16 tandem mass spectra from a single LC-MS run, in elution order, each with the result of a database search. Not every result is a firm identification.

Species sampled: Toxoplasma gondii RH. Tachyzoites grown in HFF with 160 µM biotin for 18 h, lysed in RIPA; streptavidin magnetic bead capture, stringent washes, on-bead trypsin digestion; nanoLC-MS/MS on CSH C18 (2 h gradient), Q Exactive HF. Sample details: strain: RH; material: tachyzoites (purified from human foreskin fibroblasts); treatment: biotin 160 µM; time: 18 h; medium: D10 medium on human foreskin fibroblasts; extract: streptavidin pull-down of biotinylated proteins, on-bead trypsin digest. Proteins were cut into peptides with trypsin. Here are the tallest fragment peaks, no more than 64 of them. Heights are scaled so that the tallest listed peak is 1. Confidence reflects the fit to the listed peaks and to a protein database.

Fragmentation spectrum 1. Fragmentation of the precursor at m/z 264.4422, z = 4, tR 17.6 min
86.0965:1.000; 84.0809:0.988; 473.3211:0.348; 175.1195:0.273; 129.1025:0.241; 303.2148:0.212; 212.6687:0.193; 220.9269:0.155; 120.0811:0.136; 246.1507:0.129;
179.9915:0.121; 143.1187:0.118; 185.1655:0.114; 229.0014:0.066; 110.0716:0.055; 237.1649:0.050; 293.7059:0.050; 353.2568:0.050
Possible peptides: unknown

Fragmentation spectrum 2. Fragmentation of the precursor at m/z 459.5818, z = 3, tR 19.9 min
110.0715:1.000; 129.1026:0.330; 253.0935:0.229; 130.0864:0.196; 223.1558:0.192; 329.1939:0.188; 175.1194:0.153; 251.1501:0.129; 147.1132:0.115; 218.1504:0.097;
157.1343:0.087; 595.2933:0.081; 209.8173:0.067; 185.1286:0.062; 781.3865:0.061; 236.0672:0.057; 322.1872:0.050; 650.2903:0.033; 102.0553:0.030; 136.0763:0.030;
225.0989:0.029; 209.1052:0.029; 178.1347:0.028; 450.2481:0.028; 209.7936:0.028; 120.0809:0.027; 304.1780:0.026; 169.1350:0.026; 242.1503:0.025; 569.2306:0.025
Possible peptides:
#1 DHTGGTVLHAAVAK 0.90
Monoisotopic mass: 1375.7208 Da
Precursor mass error: +2.0 ppm
Cleavages seen: 5 of 13
Protein: DHHC zinc finger domain-containing protein (BN1205_014050, B9PY64)
Protein positions: 297-310
Residues the ladder does not order: D1-H2, T3-T6, V7-L8, H9-V12
Fragment ions: [(147.1132, "y(1)+"), (218.1504, "y(2)+"), (253.0935, "b(2)+"), (569.2306, "b(6)+"), (781.3865, "b(8)+"), (129.1026, "y(1)-H2O+"), (130.0864, "y(1)-NH3+"), (650.2903, "b(7)-H2O+"), (225.0989, "a(2)+"), (209.1052, "HA internal"), (223.1558, "LH-CO internal"), (242.1503, "AAV internal"), (251.1501, "LH internal"), (322.1872, "LHA internal"), (110.0715, "imm H")]

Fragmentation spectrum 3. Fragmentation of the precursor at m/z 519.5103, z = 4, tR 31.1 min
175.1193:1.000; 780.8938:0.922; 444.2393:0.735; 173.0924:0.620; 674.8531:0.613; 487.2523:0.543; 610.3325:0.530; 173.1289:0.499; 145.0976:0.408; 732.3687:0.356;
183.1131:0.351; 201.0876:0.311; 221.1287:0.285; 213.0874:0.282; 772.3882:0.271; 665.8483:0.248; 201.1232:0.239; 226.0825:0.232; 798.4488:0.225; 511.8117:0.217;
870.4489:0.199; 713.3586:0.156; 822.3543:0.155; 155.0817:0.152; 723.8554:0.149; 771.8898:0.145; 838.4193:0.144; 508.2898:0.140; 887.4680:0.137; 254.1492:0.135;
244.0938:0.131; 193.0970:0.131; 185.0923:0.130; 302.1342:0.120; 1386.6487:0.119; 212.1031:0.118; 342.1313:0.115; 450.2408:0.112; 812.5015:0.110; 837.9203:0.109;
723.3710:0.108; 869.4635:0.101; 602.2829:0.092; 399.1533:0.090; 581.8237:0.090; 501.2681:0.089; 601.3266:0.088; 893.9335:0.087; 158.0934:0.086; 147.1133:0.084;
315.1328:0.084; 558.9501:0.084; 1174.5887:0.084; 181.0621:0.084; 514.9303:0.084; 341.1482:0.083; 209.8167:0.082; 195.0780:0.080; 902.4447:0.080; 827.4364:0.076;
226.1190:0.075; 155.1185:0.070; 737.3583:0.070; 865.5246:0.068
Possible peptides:
#1 VTAENPDEGFKPTSGRVDR 0.99
Monoisotopic mass: 2074.0079 Da
Precursor mass error: +2.0 ppm
Cleavages seen: 13 of 18
Residues the ladder does not order: V1-T2, P12-T13, G15-D18
Fragment ions: [(175.1193, "y(1)+"), (887.4680, "y(8)+"), (444.2393, "y(8)++"), (508.2898, "y(9)++"), (581.8237, "y(10)++"), (610.3325, "y(11)++"), (674.8531, "y(12)++"), (450.2408, "y(12)+++"), (732.3687, "y(13)++"), (780.8938, "y(14)++"), (837.9203, "y(15)++"), (558.9501, "y(15)+++"), (902.4447, "y(16)++"), (201.1232, "b(2)+"), (1386.6487, "b(13)+"), (737.3583, "b(14)++"), (158.0934, "y(1)-NH3+"), (869.4635, "y(8)-H2O+"), (870.4489, "y(8)-NH3+"), (601.3266, "y(11)-H2O++"), (665.8483, "y(12)-H2O++"), (723.3710, "y(13)-H2O++"), (723.8554, "y(13)-NH3++"), (771.8898, "y(14)-H2O++"), (772.3882, "y(14)-NH3++"), (893.9335, "y(16)-NH3++"), (183.1131, "b(2)-H2O+"), (254.1492, "b(3)-H2O+"), (173.1289, "a(2)+"), (145.0976, "TA-CO internal"), (155.0817, "TA-H2O internal"), (173.0924, "TA internal"), (185.0923, "PD-CO internal"), (201.0876, "AE internal"), (212.1031, "NP internal"), (213.0874, "PD internal"), (226.0825, "EN-H2O internal"), (244.0938, "EN internal"), (302.1342, "TAE internal"), (315.1328, "AEN internal"), (341.1482, "ENP internal"), (342.1313, "PDE internal"), (399.1533, "PDEG internal"), (838.4193, "y(15)++ isotope")]

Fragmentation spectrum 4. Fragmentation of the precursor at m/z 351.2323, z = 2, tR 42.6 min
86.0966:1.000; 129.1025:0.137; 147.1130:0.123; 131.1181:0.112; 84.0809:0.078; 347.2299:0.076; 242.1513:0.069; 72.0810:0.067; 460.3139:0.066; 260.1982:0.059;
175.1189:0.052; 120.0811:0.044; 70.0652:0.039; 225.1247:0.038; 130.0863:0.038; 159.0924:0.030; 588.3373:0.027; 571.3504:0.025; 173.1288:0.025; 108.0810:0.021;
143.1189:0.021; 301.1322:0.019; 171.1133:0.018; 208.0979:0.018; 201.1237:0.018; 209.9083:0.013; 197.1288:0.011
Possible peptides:
#1 GLASLLK 0.40
Fragment ions: [(147.1130, "y(1)+"), (260.1982, "y(2)+"), (460.3139, "y(4)+"), (171.1133, "b(2)+"), (242.1513, "b(3)+"), (129.1025, "y(1)-H2O+"), (130.0863, "y(1)-NH3+"), (143.1189, "a(2)+"), (173.1288, "SL-CO internal"), (201.1237, "SL internal"), (84.0809, "imm K-NH3"), (86.0966, "imm L/I")]

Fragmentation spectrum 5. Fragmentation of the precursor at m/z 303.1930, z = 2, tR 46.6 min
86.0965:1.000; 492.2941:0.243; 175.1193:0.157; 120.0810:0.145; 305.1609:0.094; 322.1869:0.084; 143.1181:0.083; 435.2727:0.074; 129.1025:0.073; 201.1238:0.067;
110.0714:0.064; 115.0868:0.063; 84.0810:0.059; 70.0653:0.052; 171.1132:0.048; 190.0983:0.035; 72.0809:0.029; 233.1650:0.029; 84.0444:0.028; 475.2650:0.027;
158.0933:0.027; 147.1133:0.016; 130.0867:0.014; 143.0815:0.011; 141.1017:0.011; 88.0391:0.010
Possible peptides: unassigned

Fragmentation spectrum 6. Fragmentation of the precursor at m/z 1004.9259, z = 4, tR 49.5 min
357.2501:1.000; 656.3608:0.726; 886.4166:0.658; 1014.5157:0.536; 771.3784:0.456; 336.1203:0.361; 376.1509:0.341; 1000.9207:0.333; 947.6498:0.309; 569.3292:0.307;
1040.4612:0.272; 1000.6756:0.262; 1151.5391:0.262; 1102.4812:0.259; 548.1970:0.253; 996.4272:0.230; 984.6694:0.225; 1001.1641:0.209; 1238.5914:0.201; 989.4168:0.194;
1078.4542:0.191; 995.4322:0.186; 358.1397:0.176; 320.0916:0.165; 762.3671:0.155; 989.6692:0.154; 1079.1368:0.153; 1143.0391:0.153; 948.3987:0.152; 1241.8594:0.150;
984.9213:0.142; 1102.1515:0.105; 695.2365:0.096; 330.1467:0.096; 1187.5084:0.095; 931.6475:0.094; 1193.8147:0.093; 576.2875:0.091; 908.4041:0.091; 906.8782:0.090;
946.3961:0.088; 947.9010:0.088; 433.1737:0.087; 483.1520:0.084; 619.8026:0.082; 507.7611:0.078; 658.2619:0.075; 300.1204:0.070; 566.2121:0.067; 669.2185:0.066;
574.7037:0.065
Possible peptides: no reliable match

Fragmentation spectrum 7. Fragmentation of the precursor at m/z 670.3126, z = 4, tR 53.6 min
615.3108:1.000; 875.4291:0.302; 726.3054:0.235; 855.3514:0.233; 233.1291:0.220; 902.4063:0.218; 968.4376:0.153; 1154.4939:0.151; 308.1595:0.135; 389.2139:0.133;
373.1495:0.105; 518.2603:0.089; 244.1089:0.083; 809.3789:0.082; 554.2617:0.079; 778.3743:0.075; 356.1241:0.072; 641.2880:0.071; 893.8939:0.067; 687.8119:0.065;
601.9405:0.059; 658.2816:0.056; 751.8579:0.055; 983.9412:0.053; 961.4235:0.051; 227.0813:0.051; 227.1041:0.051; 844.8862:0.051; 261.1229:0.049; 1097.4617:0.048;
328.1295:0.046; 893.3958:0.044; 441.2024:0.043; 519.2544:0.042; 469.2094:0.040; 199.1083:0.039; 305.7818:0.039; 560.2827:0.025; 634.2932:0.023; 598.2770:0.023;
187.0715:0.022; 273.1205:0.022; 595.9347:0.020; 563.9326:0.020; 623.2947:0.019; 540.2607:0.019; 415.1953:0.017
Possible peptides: no reliable match

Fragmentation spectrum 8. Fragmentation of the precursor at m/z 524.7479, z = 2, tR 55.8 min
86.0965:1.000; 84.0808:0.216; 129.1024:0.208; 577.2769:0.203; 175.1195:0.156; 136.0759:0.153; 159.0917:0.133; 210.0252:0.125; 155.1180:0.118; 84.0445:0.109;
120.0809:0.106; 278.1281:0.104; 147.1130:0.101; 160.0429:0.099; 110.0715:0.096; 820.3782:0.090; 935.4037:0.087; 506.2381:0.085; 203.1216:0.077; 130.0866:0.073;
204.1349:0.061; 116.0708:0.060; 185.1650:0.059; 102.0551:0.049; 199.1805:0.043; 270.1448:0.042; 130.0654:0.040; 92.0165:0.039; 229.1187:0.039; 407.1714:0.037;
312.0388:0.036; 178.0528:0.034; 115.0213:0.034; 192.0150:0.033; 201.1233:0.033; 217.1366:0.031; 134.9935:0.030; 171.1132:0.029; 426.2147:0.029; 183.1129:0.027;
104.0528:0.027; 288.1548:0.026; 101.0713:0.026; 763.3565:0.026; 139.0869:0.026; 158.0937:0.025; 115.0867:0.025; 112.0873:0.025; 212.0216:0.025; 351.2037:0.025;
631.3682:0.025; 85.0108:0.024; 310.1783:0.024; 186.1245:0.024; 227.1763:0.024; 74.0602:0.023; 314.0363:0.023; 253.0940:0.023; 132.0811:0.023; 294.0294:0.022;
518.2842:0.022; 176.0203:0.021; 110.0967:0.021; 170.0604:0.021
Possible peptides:
#1 LDGESSVEGR 0.30
Fragment ions: [(175.1195, "y(1)+"), (763.3565, "y(7)+"), (820.3782, "y(8)+"), (935.4037, "y(9)+"), (229.1187, "b(2)+"), (158.0937, "y(1)-NH3+"), (201.1233, "a(2)+"), (84.0445, "imm E-H2O"), (86.0965, "imm L/I"), (102.0551, "imm E"), (112.0873, "imm R-NH3")]

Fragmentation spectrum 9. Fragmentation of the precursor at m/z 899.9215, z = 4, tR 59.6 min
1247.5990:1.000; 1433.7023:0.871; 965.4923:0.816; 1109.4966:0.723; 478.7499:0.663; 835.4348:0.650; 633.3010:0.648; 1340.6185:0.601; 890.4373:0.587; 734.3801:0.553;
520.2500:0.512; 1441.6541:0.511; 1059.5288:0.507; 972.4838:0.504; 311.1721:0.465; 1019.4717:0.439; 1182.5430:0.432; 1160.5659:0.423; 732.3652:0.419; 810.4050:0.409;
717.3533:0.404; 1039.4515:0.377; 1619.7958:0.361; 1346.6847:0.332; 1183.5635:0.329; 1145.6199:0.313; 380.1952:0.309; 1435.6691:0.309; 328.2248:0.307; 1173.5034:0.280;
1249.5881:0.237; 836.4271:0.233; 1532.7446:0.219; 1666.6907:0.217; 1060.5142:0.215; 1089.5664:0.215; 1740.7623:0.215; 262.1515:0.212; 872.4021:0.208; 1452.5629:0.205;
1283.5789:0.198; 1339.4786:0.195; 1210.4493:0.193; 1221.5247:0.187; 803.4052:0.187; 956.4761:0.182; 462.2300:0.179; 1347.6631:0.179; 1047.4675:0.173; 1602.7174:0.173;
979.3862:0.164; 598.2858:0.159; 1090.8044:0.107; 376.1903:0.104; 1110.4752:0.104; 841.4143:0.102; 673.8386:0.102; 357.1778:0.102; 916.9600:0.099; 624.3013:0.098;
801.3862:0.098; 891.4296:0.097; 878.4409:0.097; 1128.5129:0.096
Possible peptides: not identified
Part of the spectrum fits: TLLEGEESRM(ox)SGEC(cam)APNVSVSVSTSHTTISGGGSR (4+), giving y(2)+ 262.1515, b(3)+ 328.2248, y(6)+ 520.2500, y(8)+ 734.3801, y(10)+ 972.4838, y(12)+ 1160.5659, y(13)+ 1247.5990, y(15)+ 1433.7023, y(17)+ 1619.7958

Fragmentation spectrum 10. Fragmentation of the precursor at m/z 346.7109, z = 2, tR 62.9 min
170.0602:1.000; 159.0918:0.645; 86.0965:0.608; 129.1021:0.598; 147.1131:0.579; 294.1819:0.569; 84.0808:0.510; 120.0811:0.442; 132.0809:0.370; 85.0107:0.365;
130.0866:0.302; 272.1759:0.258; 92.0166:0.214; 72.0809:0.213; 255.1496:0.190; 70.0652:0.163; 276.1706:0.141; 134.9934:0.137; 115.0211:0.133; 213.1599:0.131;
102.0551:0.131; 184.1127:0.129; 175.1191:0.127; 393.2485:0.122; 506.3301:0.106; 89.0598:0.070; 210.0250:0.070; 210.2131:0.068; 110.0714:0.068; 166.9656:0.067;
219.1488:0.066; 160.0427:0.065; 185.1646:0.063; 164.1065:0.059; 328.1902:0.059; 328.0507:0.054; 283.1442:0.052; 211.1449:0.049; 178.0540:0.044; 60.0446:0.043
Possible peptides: unassigned

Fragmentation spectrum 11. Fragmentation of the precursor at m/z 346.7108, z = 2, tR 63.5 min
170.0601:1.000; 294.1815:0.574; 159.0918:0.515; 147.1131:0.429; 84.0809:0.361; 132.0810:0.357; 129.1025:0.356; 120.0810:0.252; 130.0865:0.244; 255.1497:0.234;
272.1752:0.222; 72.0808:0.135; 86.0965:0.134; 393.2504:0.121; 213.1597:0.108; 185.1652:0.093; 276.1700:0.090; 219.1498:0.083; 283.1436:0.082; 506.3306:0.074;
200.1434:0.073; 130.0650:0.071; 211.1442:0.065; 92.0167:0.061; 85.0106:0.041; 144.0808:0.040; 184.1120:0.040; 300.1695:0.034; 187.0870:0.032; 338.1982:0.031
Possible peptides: no peptide assigned

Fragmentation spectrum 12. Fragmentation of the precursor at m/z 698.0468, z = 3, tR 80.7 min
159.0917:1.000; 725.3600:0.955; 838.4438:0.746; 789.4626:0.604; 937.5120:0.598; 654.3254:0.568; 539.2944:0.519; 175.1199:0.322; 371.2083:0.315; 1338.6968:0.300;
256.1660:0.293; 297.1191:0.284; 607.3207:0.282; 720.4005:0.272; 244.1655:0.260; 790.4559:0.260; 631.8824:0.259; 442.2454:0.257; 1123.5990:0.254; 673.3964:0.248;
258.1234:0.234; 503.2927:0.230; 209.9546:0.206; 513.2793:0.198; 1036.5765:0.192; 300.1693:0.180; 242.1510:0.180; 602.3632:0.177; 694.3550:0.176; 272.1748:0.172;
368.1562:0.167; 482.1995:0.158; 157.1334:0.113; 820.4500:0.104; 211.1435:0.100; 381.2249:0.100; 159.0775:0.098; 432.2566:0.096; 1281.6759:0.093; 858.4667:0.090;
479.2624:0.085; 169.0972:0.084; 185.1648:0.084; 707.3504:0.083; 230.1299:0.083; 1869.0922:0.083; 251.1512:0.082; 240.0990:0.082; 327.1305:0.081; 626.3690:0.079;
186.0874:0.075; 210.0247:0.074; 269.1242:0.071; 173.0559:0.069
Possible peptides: no confident match
Part of the spectrum fits: HIEVQIVGDEDGQAVALSGR (3+), giving y(1)+ 175.1199, b(2)+ 251.1512, y(4)+ 432.2566, b(4)+ 479.2624, y(5)+ 503.2927, y(6)+ 602.3632, b(5)+ 607.3207, y(7)+ 673.3964, b(6)+ 720.4005

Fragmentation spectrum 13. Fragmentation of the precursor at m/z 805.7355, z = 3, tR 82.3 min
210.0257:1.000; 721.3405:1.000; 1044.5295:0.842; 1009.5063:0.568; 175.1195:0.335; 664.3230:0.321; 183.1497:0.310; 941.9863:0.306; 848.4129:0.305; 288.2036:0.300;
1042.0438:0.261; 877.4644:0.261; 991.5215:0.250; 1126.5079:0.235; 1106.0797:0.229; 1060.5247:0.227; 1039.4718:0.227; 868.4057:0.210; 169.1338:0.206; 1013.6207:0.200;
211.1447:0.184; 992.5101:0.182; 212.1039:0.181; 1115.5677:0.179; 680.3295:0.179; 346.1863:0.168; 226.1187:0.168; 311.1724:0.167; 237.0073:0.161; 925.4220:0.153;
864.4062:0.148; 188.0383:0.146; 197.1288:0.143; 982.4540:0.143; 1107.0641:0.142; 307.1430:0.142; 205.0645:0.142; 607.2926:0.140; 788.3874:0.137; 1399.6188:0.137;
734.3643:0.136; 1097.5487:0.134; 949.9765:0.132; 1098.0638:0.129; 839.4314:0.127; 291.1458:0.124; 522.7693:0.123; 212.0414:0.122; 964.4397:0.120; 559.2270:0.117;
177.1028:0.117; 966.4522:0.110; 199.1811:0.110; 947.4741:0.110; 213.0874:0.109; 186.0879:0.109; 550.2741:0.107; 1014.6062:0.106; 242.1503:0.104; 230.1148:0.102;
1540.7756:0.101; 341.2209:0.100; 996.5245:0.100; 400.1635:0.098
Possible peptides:
#1 GM(ox)QTVEGRPGASLAPVNWMEIR 0.99
Monoisotopic mass: 2414.1835 Da
Precursor mass error: +0.5 ppm
Cleavages seen: 12 of 21
Protein: pyruvate carboxylase (BN1205_032410, V4YQK1)
Protein positions: 1184-1205
Residues the ladder does not order: G1-M2, G7-L13, W18-E20
Fragment ions: [(175.1195, "y(1)+"), (288.2036, "y(2)+"), (734.3643, "y(5)+"), (848.4129, "y(6)+"), (947.4741, "y(7)+"), (1044.5295, "y(8)+"), (522.7693, "y(8)++"), (1115.5677, "y(9)+"), (877.4644, "y(16)++"), (941.9863, "y(17)++"), (991.5215, "y(18)++"), (1042.0438, "y(19)++"), (1106.0797, "y(20)++"), (205.0645, "b(2)+"), (1097.5487, "y(9)-H2O+"), (226.1187, "PGA internal"), (311.1724, "PVN internal")]

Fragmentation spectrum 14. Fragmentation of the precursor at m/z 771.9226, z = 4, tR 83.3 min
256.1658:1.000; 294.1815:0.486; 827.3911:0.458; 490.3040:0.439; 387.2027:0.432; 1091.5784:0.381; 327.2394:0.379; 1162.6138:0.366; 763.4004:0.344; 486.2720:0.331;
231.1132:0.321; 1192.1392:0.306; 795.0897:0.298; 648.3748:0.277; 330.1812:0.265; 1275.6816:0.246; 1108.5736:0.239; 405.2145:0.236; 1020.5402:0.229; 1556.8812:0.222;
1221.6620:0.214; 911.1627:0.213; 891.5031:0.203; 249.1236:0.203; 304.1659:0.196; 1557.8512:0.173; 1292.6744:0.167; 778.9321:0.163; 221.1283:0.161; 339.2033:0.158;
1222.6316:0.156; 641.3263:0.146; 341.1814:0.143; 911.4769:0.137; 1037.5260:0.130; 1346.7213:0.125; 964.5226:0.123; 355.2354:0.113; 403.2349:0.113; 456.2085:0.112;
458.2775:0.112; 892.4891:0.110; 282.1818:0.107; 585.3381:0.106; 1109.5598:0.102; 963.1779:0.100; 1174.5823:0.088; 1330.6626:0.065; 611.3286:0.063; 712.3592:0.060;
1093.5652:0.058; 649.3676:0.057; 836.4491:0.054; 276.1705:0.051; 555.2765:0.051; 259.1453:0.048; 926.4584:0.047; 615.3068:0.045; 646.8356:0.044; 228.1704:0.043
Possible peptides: not identified

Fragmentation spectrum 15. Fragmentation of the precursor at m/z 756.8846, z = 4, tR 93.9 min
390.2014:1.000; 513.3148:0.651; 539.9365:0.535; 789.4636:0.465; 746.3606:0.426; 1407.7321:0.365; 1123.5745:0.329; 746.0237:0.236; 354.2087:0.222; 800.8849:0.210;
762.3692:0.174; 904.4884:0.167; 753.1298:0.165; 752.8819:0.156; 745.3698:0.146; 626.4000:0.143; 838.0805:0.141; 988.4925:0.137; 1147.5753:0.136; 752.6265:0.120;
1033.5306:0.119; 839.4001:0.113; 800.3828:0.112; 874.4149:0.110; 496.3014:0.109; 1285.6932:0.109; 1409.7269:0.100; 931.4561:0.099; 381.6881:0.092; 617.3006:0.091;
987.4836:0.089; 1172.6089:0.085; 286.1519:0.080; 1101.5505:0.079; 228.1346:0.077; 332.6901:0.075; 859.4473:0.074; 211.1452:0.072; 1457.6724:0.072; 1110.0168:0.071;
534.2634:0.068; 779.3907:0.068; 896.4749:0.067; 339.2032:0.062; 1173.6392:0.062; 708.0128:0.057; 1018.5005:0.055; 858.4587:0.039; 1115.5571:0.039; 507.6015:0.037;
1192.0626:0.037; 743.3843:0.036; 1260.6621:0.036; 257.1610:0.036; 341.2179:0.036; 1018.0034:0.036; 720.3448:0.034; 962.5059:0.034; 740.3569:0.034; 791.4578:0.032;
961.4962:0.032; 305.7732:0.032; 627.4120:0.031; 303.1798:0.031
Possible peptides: no peptide assigned

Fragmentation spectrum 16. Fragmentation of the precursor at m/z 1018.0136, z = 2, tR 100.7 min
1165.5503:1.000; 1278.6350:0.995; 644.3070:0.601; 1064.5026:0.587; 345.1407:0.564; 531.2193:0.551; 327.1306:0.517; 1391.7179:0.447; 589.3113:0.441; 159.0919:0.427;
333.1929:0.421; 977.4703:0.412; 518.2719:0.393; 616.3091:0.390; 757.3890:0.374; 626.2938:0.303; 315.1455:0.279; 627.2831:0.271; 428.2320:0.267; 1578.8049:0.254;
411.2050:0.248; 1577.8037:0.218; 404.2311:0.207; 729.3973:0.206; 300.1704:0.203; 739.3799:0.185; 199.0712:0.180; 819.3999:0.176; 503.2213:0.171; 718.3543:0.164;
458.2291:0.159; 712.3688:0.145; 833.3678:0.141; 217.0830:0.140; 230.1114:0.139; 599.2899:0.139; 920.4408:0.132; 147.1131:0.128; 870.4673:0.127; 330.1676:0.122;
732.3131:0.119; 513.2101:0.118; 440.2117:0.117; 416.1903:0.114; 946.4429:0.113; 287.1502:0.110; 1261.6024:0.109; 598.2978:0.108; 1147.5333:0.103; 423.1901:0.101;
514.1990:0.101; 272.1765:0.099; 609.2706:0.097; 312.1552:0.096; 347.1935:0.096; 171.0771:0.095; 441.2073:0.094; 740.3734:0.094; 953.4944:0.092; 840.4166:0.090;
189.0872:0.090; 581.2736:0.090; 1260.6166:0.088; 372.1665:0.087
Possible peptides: no confident match
Part of the spectrum fits: INTQWLLTSGTTEANAWK (2+), giving y(1)+ 147.1131, y(2)+ 333.1929, y(3)+ 404.2311, y(4)+ 518.2719, y(5)+ 589.3113, y(6)+ 718.3543, y(7)+ 819.3999, y(8)+ 920.4408, y(9)+ 977.4703, y(10)+ 1064.5026, y(11)+ 1165.5503, y(12)+ 1278.6350, y(13)+ 1391.7179, y(14)+ 1577.8037